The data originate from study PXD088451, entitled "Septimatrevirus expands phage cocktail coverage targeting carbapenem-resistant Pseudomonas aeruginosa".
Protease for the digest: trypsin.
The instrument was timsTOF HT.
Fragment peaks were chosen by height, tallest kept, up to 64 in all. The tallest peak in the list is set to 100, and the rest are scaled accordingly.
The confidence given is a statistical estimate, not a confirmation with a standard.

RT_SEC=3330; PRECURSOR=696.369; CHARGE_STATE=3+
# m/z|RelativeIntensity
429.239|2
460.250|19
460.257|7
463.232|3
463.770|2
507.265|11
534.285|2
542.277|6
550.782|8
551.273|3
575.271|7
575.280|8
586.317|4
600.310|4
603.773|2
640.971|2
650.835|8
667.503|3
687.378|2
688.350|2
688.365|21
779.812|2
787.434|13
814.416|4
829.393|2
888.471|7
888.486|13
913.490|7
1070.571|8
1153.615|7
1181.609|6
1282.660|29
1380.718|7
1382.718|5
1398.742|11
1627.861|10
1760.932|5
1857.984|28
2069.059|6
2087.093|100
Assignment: TGAPIDHHLASVTVIDPSTR
Confidence in the match: 0.50
Competing matches: TGAPIDHHLASVTVLDPSTR 0.50
The I/L forms fit the peaks equally well.
Neutral mass: 2086.085 Da
Annotation, taking the likeliest candidate: {"429.24": "internal TVID", "460.25": "y4", "463.23": "internal PIDH", "507.27": "b10^2+", "550.78": "b11^2+", "575.28": "y5", "600.31": "b12^2+", "650.84": "b13^2+", "688.37": "y6", "787.43": "y7", "814.42": "b16^2+", "829.39": "b8", "888.49": "y8", "1181.61": "b12-H2O", "1282.66": "b13-H2O", "1627.86": "b16", "1760.93": "y16", "1857.98": "y17", "2087.09": "precursor"}